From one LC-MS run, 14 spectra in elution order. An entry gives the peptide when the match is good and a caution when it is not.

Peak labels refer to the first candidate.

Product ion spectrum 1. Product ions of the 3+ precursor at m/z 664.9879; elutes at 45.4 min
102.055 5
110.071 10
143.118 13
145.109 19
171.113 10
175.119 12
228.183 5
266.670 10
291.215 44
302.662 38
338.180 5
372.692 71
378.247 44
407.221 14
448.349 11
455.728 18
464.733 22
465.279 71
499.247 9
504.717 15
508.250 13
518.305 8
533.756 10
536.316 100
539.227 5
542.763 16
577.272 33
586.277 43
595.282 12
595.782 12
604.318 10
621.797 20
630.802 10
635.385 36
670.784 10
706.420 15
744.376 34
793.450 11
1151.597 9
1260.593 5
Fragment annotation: y1 291.215; y2 378.247; y3 465.279; y4 536.316; y5 635.385; y6 706.420; y7 793.450; y11 1151.597; b4 604.318; b4^2 302.662; b5^2 338.180; y4-H2O 518.305; b6-H3PO4 744.376; b6-H3PO4^2 372.692; b8-H3PO4^2 464.733; b8-H2O^2 504.717; b9-H3PO4^2 508.250; b11-H3PO4^2 595.282; b12-H3PO4 1260.593; b12-H3PO4^2 630.802; b12-H2O^2 670.784; internal AV-CO 143.118; internal AV 171.113; cleaved tag 145.109; b11-H3PO4^2 isotope 595.782
Shortlist:
  [iTRAQ4plex]-TSRDAS[Phospho]PSSSSAVASSK[iTRAQ4plex] (prob. 0.99)
PTMs: an iTRAQ 4-plex tag on the N-terminus, phosphorylation on S6 and an iTRAQ 4-plex tag on K17
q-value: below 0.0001
Protein match: Periphilin-1 (Pphln1, Q8K2H1)
Residues: 214-230
Organism: Mus musculus
Order not fixed by the main ion series: T1-D4, P7-S10

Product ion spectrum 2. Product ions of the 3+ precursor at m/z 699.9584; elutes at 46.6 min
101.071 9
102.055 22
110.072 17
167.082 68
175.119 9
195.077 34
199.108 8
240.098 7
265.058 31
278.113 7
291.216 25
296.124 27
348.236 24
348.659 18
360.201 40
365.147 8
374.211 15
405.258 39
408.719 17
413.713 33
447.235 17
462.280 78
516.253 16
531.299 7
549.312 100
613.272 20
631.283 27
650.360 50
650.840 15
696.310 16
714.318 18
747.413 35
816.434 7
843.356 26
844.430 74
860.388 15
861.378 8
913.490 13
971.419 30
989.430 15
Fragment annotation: y1 291.216; y2 348.236; y3 405.258; y4 462.280; y5 549.312; y6 650.360; y7 747.413; y7^2 374.211; b2 360.201; b3 447.235; y5-H2O 531.299; y8-H3PO4 816.434; y8-H3PO4^2 408.719; y9-H3PO4 913.490; b4-H3PO4 516.253; b5-H3PO4 631.283; b7-H3PO4 861.378; b8-H3PO4 989.430; internal PT 199.108; internal PS[Phospho] 265.058; Q immonium 101.071; E immonium 102.055
Shortlist:
  [iTRAQ4plex]-SQSS[Phospho]DTEQPS[Phospho]PTSGGGK[iTRAQ4plex] (prob. 0.75)
  [iTRAQ4plex]-SQSSDT[Phospho]EQPS[Phospho]PTSGGGK[iTRAQ4plex] (prob. 0.20)
Protein match: Eukaryotic translation initiation factor 4B (Eif4b, Q8BGD9)
Residues: 495-511
Organism: Mus musculus

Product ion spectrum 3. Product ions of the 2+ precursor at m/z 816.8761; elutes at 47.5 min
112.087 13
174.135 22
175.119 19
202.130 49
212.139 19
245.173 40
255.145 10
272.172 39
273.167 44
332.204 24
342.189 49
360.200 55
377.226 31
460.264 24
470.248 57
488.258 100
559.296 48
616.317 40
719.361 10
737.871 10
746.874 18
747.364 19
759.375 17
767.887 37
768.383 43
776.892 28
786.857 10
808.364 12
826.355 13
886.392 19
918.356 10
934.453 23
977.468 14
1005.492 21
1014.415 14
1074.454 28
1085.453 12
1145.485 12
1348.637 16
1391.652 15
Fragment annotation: y1 175.119; y2 272.172; y7 886.392; y9 1074.454; y10 1145.485; b1 202.130; b2 273.167; b3 360.200; b4 488.258; b5 559.296; b6 616.317; b7 747.364; y2-NH3 255.145; b3-H2O 342.189; b4-H2O 470.248; a1 174.135; a2 245.173; a3 332.204; a4 460.264; a7 719.361; p-H3PO4^2 767.887; p-NH3^2 808.364; R-NH3 immonium 112.087; p-H3PO4^2 isotope 768.383
Shortlist:
  [iTRAQ4plex]-GASQAGMT[Phospho]GYGRPR (prob. 0.85)
  [iTRAQ4plex]-GASQAGMTGY[Phospho]GRPR (prob. 0.15)
PTMs: an iTRAQ 4-plex tag on the N-terminus and phosphorylation on T8
Protein match: Transgelin (Tagln, P37804)
Residues: 184-197
Organism: Mus musculus
Order not fixed by the main ion series: T8-R12

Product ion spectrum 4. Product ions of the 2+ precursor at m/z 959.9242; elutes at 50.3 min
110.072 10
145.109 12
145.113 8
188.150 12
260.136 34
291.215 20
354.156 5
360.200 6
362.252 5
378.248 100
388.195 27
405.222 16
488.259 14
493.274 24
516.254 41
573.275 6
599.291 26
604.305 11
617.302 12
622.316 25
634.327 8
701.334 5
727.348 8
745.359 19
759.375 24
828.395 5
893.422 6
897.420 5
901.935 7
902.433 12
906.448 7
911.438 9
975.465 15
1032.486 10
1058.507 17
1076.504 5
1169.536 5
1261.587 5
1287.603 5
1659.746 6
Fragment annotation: y1 291.215; y2 378.248; y3 493.274; y4 622.316; y5 759.375; y6 906.448; b1 260.136; b2 388.195; b3 516.254; b4 617.302; b5 745.359; y4-H2O 604.305; y7-H3PO4 975.465; y8-H3PO4 1076.504; b4-H2O 599.291; b5-H2O 727.348; b6-H2O 828.395; a2 360.200; a3 488.259; H immonium 110.072; cleaved tag 145.109
Shortlist:
  [iTRAQ4plex]-DQQTQTS[Phospho]FHEDSK[iTRAQ4plex] (prob. 0.85)
  [iTRAQ4plex]-DQQTQT[Phospho]SFHEDSK[iTRAQ4plex] (prob. 0.10)
PTMs: an iTRAQ 4-plex tag on the N-terminus, phosphorylation on S7 and an iTRAQ 4-plex tag on K13
Protein match: Junctional cadherin 5-associated protein (Jcad, Q5DTX6)
Residues: 687-699
Organism: Mus musculus
Order not fixed by the main ion series: T6-S7

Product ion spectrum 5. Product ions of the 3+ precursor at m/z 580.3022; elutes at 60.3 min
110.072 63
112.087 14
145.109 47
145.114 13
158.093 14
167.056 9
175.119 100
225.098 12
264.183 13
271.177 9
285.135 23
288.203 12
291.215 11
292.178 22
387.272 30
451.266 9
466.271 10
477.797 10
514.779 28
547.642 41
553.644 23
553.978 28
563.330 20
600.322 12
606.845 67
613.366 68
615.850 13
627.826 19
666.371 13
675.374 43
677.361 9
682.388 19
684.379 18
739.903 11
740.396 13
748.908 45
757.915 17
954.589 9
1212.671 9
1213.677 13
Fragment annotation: y1 175.119; y2 288.203; y3 387.272; y5 613.366; b1 292.178; y1-NH3 158.093; y2-NH3 271.177; y6-H3PO4 682.388; y7-H3PO4 954.589; y7-H3PO4^2 477.797; y9-H3PO4^2 563.330; y10-H3PO4^2 606.845; y11-H3PO4^2 675.374; b7-H3PO4^2 514.779; b9-H3PO4^2 627.826; b10-H3PO4^2 677.361; a1 264.183; p-H3PO4^3 547.642; internal HS 225.098; H immonium 110.072; R-NH3 immonium 112.087; cleaved tag 145.109
Shortlist:
  [iTRAQ4plex]-FHSGNK[iTRAQ4plex]S[Phospho]PEVLR (prob. 0.99)
PTMs: an iTRAQ 4-plex tag on the N-terminus, an iTRAQ 4-plex tag on K6 and phosphorylation on S7
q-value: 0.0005
Protein match: Chloride channel CLIC-like protein 1 (Clcc1, Q99LI2)
Residues: 427-438
Organism: Mus musculus
Order not fixed by the main ion series: H2-S7, P8-E9

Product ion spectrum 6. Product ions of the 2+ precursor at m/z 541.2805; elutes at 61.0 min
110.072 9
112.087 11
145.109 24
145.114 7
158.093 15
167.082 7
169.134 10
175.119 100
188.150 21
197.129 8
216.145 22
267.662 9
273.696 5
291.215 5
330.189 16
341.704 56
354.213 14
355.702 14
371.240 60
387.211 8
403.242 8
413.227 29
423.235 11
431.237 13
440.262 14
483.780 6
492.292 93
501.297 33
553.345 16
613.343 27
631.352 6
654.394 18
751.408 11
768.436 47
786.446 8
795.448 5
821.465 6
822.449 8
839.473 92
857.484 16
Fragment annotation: y1 175.119; y3 371.240; b1 216.145; b2 330.189; b3 431.237; y1-NH3 158.093; y3-NH3 354.213; y4-H3PO4 440.262; y5-H3PO4 553.345; y6-H3PO4 654.394; y7-H3PO4 768.436; b3-H2O 413.227; b5-H3PO4 613.343; a1 188.150; a3 403.242; p-H3PO4^2 492.292; internal PV-CO 169.134; internal PV 197.129; R-NH3 immonium 112.087; cleaved tag 145.109
Shortlist:
  [iTRAQ4plex]-ANTLS[Phospho]PVR (prob. 0.99)
PTMs: an iTRAQ 4-plex tag on the N-terminus and phosphorylation on S5
Protein match: Inactive tyrosine-protein kinase PEAK1 (Peak1, Q69Z38)
Residues: 278-285
Organism: Mus musculus
Order not fixed by the main ion series: L4-S5, P6-V7

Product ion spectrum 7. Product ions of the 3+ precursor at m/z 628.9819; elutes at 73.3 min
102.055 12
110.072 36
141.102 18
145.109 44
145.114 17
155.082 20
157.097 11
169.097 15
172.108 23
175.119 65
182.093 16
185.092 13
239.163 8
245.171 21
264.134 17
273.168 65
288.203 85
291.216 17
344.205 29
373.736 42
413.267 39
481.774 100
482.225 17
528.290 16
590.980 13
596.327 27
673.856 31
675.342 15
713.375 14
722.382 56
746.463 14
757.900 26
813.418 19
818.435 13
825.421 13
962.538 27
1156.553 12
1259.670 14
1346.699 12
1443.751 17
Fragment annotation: y1 175.119; y2 288.203; y5 746.463; y5^2 373.736; y7 962.538; y7^2 481.774; b1 273.168; b2 344.205; b4 528.290; y10-H3PO4 1259.670; y11-H3PO4 1346.699; y11-H3PO4^2 673.856; y12-H3PO4 1443.751; y12-H3PO4^2 722.382; y13-H3PO4^2 757.900; b7-H3PO4 825.421; a1 245.171; a3 413.267; p-H3PO4^3 596.327; internal AP-CO 141.102; internal PS-CO 157.097; internal AP 169.097; internal PS 185.092; E immonium 102.055; cleaved tag 145.109
Shortlist:
  [iTRAQ4plex]-QAPSIS[Phospho]DSEGK[iTRAQ4plex]EIR (prob. 0.95)
PTMs: an iTRAQ 4-plex tag on the N-terminus, phosphorylation on S6 and an iTRAQ 4-plex tag on K11
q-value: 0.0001
Protein match: Ribosomal RNA-processing protein 8 (Rrp8, Q9DB85)
Residues: 100-113
Organism: Mus musculus
Order not fixed by the main ion series: P3-S4, I5-D7, S8-E9, G10-E12

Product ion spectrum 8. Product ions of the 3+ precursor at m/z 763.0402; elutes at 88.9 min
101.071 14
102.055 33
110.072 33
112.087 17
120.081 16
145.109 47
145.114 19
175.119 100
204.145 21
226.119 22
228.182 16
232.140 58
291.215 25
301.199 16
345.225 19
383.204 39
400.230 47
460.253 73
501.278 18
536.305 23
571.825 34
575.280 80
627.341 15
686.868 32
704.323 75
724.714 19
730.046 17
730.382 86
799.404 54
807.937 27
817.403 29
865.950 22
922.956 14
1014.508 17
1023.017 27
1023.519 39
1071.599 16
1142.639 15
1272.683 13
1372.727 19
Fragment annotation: y1 175.119; y3 400.230; y4 501.278; y7 730.382; b1 232.140; b2 345.225; b3 460.253; b4 575.280; b5 704.323; b6 817.403; y3-NH3 383.204; y9-H3PO4 1071.599; y9-H3PO4^2 536.305; y10-H3PO4 1142.639; y10-H3PO4^2 571.825; y14-H3PO4^2 807.937; y16-H3PO4^2 922.956; b10-H2O 1372.727; b10-H2O^2 686.868; a1 204.145; internal PQ 226.119; Q immonium 101.071; E immonium 102.055; R-NH3 immonium 112.087; cleaved tag 145.109
Shortlist:
  [iTRAQ4plex]-SIDDEITEAK[iTRAQ4plex]S[Phospho]GTATPQR (prob. 0.90)
  [iTRAQ4plex]-SIDDEITEAK[iTRAQ4plex]SGT[Phospho]ATPQR (prob. 0.05)
PTMs: an iTRAQ 4-plex tag on the N-terminus, an iTRAQ 4-plex tag on K10 and phosphorylation on S11
Protein match: 5'-AMP-activated protein kinase catalytic subunit alpha-1 (Prkaa1, Q5EG47)
Residues: 476-493
Organism: Mus musculus
Order not fixed by the main ion series: T7-S11, G12-A14, P16-Q17

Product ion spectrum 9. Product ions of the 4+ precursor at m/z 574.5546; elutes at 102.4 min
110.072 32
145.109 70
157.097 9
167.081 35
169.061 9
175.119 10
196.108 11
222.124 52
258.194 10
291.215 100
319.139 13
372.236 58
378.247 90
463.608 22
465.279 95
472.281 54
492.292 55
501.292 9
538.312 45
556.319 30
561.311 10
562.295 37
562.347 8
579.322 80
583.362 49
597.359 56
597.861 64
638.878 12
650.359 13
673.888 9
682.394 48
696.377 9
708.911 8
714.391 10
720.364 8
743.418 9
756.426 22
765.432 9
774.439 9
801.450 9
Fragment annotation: y1 291.215; y2 378.247; y3 465.279; y4 579.322; y5 650.359; b1 258.194; b3 372.236; b5 556.319; b7 714.391; b9^2 492.292; b11^2 597.359; y4-H2O 561.311; y4-NH3 562.295; y6-NH3 720.364; b5-H2O 538.312; b7-H2O 696.377; b12-H2O^2 638.878; b13-H3PO4^2 682.394; b15-H3PO4^2 774.439; cleaved tag 145.109; b11^2 isotope 597.861
Shortlist:
  [iTRAQ4plex]-LGGPSASLRPLTS[Phospho]PSANSSK[iTRAQ4plex] (prob. 0.70)
  [iTRAQ4plex]-LGGPSASLRPLT[Phospho]SPSANSSK[iTRAQ4plex] (prob. 0.25)
Protein match: Tether containing UBX domain for GLUT4 (Aspscr1, Q8VBT9)
Residues: 267-286
Organism: Mus musculus

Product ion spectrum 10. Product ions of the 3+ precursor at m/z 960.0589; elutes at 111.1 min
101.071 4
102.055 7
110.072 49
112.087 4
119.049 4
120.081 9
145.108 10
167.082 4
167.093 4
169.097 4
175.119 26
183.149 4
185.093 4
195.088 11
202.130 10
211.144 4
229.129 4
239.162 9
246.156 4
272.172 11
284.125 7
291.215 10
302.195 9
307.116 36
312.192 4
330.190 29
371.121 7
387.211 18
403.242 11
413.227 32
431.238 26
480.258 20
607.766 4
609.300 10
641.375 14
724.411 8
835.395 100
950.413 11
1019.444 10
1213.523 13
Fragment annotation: y1 175.119; y2 246.156; y4 480.258; y5 609.300; y7 835.395; b1 202.130; b2 330.190; b3 431.238; b5 641.375; y2-NH3 229.129; y9-H3PO4 1019.444; y11-H3PO4 1213.523; b3-H2O 413.227; b6-H3PO4 724.411; a2 302.195; a3 403.242; internal GH-CO 167.093; internal PL-CO 183.149; internal GH 195.088; internal PL 211.144; internal TPL 312.192; Q immonium 101.071; E immonium 102.055; H immonium 110.072; R-NH3 immonium 112.087; F immonium 120.081; cleaved tag 145.108
Shortlist:
  [iTRAQ4plex]-GQTPLT[Phospho]EGSEDLDGHS[Phospho]DPEESFAR (prob. 0.50)
  [iTRAQ4plex]-GQTPLTEGS[Phospho]EDLDGHS[Phospho]DPEESFAR (prob. 0.45)
Protein match: Reticulophagy regulator 3 (Retreg3, Q9CQV4)
Residues: 305-328
Organism: Mus musculus

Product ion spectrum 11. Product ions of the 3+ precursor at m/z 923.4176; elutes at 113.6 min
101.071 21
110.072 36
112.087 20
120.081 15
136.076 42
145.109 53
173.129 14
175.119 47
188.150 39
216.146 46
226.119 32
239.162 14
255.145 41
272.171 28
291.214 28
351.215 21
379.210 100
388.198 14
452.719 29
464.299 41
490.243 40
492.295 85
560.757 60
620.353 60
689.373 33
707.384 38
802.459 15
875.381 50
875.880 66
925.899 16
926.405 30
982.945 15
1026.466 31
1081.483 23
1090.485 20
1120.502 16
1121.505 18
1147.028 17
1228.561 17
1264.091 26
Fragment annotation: y1 175.119; y2 272.171; y4 490.243; y6^2 388.198; y7^2 452.719; y9 1120.502; y9^2 560.757; b1 216.146; b2 379.210; b3 492.295; b4 620.353; b5 707.384; y2-NH3 255.145; y15-H3PO4^2 875.381; y16-H3PO4^2 925.899; b5-H2O 689.373; b6-H2O 802.459; a1 188.150; a2 351.215; a3 464.299; internal PQ 226.119; Q immonium 101.071; R-NH3 immonium 112.087; Y immonium 136.076; cleaved tag 145.109; y15-H3PO4^2 isotope 875.880; y16-H3PO4^2 isotope 926.405; y9 isotope 1121.505
Shortlist:
  [iTRAQ4plex]-AYLQSITPQGYS[Phospho]DSEERESMPR (prob. 0.70)
  [iTRAQ4plex]-AYLQSIT[Phospho]PQGYSDSEERESMPR (prob. 0.30)
Protein match: Zinc finger E-box-binding homeobox 2 (Zeb2, Q9R0G7)
Residues: 1111-1132
Organism: Mus musculus

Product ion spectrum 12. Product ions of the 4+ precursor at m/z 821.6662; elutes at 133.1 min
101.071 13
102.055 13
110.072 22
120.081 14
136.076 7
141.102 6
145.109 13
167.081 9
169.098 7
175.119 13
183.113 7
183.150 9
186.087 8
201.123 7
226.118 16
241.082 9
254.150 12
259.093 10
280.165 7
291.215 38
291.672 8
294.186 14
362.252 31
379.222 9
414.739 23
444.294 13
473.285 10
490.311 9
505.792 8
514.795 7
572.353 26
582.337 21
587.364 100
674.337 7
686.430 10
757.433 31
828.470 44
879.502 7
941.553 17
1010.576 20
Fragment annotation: y1 291.215; y2 362.252; y3 490.311; y4 587.364; y4^2 294.186; y5 686.430; b3 444.294; b4 572.353; b6 757.433; b7 828.470; b8 941.553; y3-NH3 473.285; b9-H2O 1010.576; internal IS-H2O 183.113; internal QG 186.087; internal IS 201.123; internal PQ 226.118; internal EE-H2O 241.082; internal EE 259.093; Q immonium 101.071; E immonium 102.055; cleaved tag 145.109
Shortlist:
  [iTRAQ4plex]-LSVQGQAISVVGSQSTM[Oxidation]S[Phospho]PLEEEVPQAK[iTRAQ4plex] (prob. 0.40)
  [iTRAQ4plex]-LSVQGQAIS[Phospho]VVGSQSTM[Oxidation]SPLEEEVPQAK[iTRAQ4plex] (prob. 0.20)
  [iTRAQ4plex]-LSVQGQAISVVGS[Phospho]QSTM[Oxidation]SPLEEEVPQAK[iTRAQ4plex] (prob. 0.10)
  [iTRAQ4plex]-LSVQGQAISVVGSQS[Phospho]TM[Oxidation]SPLEEEVPQAK[iTRAQ4plex] (prob. 0.10)
Protein match: Symplekin (Sympk, Q80X82)
Residues: 493-520
Organism: Mus musculus

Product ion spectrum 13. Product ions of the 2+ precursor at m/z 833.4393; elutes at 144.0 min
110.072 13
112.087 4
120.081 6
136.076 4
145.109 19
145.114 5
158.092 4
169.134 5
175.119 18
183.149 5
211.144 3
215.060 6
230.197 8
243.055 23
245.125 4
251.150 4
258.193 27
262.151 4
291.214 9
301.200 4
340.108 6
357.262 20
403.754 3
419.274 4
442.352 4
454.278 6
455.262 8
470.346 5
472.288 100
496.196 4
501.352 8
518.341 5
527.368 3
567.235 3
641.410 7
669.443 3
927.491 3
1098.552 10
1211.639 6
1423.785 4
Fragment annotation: y1 175.119; y2 262.151; y4 472.288; b1 258.193; b2 357.262; b3 470.346; b4 527.368; b5 641.410; y1-NH3 158.092; y2-NH3 245.125; y4-H2O 454.278; y4-NH3 455.262; y9-H3PO4 927.491; y11-H3PO4 1098.552; y12-H3PO4 1211.639; a1 230.197; a3 442.352; internal PL-CO 183.149; internal PL 211.144; R-NH3 immonium 112.087; cleaved tag 145.109
Shortlist:
  [iTRAQ4plex]-LVLGNIS[Phospho]GTDPLSR (prob. 0.70)
  [iTRAQ4plex]-LVLGNISGT[Phospho]DPLSR (prob. 0.30)
Protein match: Tyrosine-protein phosphatase non-receptor type 13 (Ptpn13, Q64512)
Residues: 175-188
Organism: Mus musculus

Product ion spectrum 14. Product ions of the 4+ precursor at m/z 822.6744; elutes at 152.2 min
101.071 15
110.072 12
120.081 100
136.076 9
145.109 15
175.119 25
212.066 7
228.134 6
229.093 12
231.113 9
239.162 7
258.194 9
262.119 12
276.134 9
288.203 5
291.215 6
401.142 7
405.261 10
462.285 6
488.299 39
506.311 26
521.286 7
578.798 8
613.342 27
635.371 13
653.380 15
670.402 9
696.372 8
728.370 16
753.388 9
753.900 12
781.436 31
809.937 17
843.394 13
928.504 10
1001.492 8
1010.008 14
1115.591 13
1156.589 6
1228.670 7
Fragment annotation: y1 175.119; y2 288.203; y5 613.342; y6 728.370; y7 843.394; y8 1115.591; y9 1228.670; y10^2 696.372; y11^2 753.388; y12^2 809.937; y16^2 1010.008; b1 258.194; b2 405.261; b3 506.311; b4 653.380; b5 781.436; b6 928.504; b8 1156.589; y16-NH3^2 1001.492; b3-H2O 488.299; b4-H2O 635.371; internal NL 228.134; internal NN 229.093; internal FN 262.119; internal FQ 276.134; internal GNND 401.142; Q immonium 101.071; H immonium 110.072; F immonium 120.081; Y immonium 136.076; cleaved tag 145.109
Shortlist:
  [iTRAQ4plex]-LFTFQFNNLGNNDINYIK[iTRAQ4plex]DDTSHIR (prob. 0.99)
PTMs: an iTRAQ 4-plex tag on the N-terminus and an iTRAQ 4-plex tag on K18
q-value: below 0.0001
Protein match: Ubiquitin carboxyl-terminal hydrolase 15 (Usp15, Q8R5H1)
Residues: 711-735
Organism: Mus musculus
Order not fixed by the main ion series: G10-D13, T21-H23

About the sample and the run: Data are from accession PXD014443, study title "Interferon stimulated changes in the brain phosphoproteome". This one is from Mus musculus. Experimental condition: material: primary astrocytes; extract: singly phosphorylated peptides; fraction: 2. The peptides result from digestion with trypsin. Measured on Q Exactive.